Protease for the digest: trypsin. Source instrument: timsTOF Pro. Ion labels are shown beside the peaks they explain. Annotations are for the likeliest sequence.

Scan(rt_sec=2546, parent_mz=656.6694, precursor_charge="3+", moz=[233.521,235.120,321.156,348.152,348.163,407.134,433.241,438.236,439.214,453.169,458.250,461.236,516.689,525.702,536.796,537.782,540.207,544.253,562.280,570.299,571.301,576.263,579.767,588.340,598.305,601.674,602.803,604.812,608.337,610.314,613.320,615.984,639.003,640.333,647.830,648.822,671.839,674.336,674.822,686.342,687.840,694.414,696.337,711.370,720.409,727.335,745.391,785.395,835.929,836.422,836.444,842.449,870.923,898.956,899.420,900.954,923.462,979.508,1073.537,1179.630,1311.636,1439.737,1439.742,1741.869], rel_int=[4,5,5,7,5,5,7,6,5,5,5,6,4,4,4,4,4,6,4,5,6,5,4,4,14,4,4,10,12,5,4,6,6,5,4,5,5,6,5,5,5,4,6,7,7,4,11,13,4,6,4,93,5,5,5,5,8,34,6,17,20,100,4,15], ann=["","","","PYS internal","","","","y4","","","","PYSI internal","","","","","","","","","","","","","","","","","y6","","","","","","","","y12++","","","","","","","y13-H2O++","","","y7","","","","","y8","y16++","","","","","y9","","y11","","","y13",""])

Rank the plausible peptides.
NLATEPYSIHPHGIAYGK, firm